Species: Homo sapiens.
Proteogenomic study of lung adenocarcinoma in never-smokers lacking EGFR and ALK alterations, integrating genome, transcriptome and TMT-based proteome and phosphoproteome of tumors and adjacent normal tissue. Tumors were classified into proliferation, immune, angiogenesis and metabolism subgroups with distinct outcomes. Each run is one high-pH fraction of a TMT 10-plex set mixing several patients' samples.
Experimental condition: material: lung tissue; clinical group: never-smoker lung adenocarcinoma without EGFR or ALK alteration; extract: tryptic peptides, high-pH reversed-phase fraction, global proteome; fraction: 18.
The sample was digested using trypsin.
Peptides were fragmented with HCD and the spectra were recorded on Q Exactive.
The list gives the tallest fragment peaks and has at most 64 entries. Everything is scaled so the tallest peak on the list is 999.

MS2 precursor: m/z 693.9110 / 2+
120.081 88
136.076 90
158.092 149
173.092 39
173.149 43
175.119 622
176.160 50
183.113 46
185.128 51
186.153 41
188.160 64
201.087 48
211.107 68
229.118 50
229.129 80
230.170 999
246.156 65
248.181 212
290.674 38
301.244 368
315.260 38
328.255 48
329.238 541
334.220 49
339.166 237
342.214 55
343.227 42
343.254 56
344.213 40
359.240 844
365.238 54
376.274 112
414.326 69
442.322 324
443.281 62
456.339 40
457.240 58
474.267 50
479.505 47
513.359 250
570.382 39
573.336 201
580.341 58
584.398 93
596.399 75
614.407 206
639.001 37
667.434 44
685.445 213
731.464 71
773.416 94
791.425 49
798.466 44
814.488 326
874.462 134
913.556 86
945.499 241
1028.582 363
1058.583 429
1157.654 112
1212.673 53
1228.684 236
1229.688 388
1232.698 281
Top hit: [TMT6plex]-VLATAEVDLAR
How sure: very high, 99%
Modified residues: a TMT 6/10/11-plex tag on the N-terminus | Molecular formula: C58[13C]4H108N15[15N]O19 | Explained intensity: 71% | Bonds covered: 10 of 10 | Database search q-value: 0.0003 | Source protein: EH domain-binding protein 1-like protein 1 (EHBP1L1, Q8N3D4) | Position in protein: 112-122 | Organism: Homo sapiens | Measured neutral mass: 1385.807 Da
Identified fragments: 158.092 is y1-NH3; 173.092 is internal AT; 175.119 is y1; 185.128 is internal LA; 201.087 is internal AE; 211.107 is internal EV-H2O; 229.118 is internal EV; 229.129 is y2-NH3; 230.170 is tag ion; 246.156 is y2; 301.244 is a1; 329.238 is b1; 342.214 is y3-NH3; 359.240 is y3; 414.326 is a2; 442.322 is b2; 457.240 is y4-NH3; 474.267 is y4; 513.359 is b3; 573.336 is y5; 596.399 is b4-H2O; 614.407 is b4; 667.434 is b5-H2O; 685.445 is b5; 773.416 is y7; 814.488 is b6; 874.462 is y8; 913.556 is b7; 945.499 is y9; 1028.582 is b8; 1058.583 is y10